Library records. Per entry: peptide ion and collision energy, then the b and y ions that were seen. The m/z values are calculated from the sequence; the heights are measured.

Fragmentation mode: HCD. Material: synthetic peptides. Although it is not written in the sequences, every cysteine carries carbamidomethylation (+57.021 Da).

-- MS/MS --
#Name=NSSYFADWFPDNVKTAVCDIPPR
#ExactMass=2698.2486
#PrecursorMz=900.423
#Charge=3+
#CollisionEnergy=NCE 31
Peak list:
mz 175.119 intensity 9 [y1+]
mz 202.082 intensity 59 [b2+]
mz 272.172 intensity 4 [y2+]
mz 289.114 intensity 13 [b3+]
mz 369.224 intensity 55 [y3+]
mz 452.178 intensity 5 [b4+]
mz 482.309 intensity 68 [y4+]
mz 578.811 intensity 5 [y10++]
mz 597.336 intensity 5 [y5+]
mz 599.246 intensity 4 [b5+]
mz 685.366 intensity 11 [y12++]
mz 742.880 intensity 7 [y13++]
mz 757.366 intensity 17 [y6+]
mz 785.310 intensity 4 [b7+]
mz 791.406 intensity 100 [y14++]
mz 856.435 intensity 19 [y7+]
mz 864.941 intensity 53 [y15++]
mz 927.472 intensity 19 [y8+]
mz 957.980 intensity 24 [y16++]
mz 1015.494 intensity 27 [y17++]
mz 1028.519 intensity 36 [y9+]
mz 1051.012 intensity 32 [y18++]
mz 1124.546 intensity 29 [y19++]
mz 1156.614 intensity 32 [y10+]
mz 1206.078 intensity 10 [y20++]
mz 1249.594 intensity 8 [y21++]
mz 1255.683 intensity 7 [y11+]
mz 1369.726 intensity 8 [y12+]
mz 1484.753 intensity 4 [y13+]
mz 1581.805 intensity 47 [y14+]
mz 1728.874 intensity 5 [y15+]

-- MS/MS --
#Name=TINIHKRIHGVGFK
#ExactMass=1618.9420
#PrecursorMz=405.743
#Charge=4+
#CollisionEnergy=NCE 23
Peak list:
mz 147.113 intensity 2 [y1+]
mz 215.139 intensity 5 [b2+]
mz 351.203 intensity 2 [y3+]
mz 393.568 intensity 4 [y10+++]
mz 431.263 intensity 4 [y11+++]
mz 450.271 intensity 1 [y4+]
mz 469.277 intensity 100 [y12+++]
mz 506.972 intensity 29 [y13+++]
mz 521.319 intensity 3 [y9++]
mz 589.849 intensity 5 [y10++]

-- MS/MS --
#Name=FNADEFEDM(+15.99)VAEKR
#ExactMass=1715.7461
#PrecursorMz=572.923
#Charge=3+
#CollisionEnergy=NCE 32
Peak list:
mz 152.111 intensity 1 [y2++]
mz 175.119 intensity 30 [y1+]
mz 252.150 intensity 4 [y4++]
mz 262.119 intensity 100 [b2+]
mz 301.685 intensity 2 [y5++]
mz 303.214 intensity 55 [y2+]
mz 333.156 intensity 13 [b3+]
mz 375.202 intensity 14 [y6++]
mz 432.257 intensity 27 [y3+]
mz 432.716 intensity 20 [y7++]
mz 448.183 intensity 4 [b4+]
mz 497.237 intensity 26 [y8++]
mz 503.294 intensity 67 [y4+]
mz 570.771 intensity 69 [y9++]
mz 577.225 intensity 4 [b5+]
mz 602.362 intensity 32 [y5+]
mz 635.293 intensity 39 [y10++]
mz 692.806 intensity 43 [y11++]
mz 724.294 intensity 3 [b6+]
mz 728.325 intensity 66 [y12++]
mz 749.397 intensity 20 [y6+]
mz 785.346 intensity 27 [y13++]
mz 864.424 intensity 28 [y7+]
mz 968.363 intensity 2 [b8+]
mz 993.467 intensity 26 [y8+]
mz 1140.535 intensity 13 [y9+]
mz 1269.578 intensity 3 [y10+]
mz 1384.605 intensity 4 [y11+]